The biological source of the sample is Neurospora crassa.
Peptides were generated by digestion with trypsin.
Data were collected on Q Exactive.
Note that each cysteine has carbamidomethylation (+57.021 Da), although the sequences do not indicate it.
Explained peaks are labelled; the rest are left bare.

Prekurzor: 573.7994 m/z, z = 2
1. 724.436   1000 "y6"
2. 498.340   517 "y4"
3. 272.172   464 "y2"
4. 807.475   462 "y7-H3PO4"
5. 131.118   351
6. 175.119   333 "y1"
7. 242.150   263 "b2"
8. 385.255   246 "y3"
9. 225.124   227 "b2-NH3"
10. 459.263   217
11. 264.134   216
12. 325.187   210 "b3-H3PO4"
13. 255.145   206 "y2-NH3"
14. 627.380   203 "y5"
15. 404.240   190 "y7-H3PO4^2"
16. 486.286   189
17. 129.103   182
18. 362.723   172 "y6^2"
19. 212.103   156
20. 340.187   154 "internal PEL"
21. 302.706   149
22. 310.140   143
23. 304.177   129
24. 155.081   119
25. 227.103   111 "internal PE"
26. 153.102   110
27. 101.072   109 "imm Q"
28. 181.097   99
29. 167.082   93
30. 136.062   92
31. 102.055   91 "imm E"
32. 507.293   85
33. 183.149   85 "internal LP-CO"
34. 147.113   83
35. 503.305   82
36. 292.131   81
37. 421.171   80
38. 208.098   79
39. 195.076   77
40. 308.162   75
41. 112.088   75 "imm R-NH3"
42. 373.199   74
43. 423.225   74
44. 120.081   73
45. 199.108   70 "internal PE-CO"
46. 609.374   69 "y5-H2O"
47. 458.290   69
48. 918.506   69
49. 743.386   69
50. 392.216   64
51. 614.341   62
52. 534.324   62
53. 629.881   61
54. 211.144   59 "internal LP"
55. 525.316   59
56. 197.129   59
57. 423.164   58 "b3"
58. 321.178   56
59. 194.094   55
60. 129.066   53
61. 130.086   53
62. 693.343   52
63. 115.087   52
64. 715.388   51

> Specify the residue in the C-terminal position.
Arginine, i.e. R.

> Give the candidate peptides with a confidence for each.
* LQT[+79.9663]PELLPR, confident

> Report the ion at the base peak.
m/z 724.436, ion y6, the last 6 residues (PELLPR), charge 1+.

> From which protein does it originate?
Uncharacterized protein (NCU00110, Q7RYL8), residues 446 to 454.